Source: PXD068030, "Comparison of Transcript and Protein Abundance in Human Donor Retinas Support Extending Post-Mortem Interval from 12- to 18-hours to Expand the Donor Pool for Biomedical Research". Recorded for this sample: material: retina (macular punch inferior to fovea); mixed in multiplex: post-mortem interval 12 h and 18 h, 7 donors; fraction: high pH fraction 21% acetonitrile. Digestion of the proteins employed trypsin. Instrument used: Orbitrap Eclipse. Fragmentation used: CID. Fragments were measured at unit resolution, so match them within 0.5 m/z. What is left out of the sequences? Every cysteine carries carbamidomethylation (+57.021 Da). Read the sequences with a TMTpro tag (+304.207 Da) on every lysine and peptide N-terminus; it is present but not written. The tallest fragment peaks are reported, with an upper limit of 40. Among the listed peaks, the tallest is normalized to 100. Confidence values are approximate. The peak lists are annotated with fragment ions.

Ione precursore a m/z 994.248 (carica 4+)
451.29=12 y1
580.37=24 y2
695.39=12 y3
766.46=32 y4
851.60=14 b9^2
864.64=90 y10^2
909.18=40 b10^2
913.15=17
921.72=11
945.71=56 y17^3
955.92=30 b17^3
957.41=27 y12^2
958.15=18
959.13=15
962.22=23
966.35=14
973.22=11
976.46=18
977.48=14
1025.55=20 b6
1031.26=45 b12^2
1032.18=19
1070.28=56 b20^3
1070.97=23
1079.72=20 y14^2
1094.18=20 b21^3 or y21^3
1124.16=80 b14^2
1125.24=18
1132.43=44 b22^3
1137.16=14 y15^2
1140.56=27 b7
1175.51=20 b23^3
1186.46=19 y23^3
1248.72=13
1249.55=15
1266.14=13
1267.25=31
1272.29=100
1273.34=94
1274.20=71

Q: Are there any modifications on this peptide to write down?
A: No modification to report.

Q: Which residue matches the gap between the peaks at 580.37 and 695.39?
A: The distance between the peaks is 115.02, which fits the residue mass of aspartate (D), 115.03.

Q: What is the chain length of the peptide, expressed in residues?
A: Residues: 24.

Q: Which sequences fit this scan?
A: LFEESDDKEDEDADGKEVEDADEK
Estimated confidence: very high

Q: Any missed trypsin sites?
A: Yes, 2: after K8 and K16.

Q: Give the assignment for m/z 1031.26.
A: For m/z 1031.26, the assignment is b12^2: the first 12 residues (LFEESDDKEDED), charge 2+.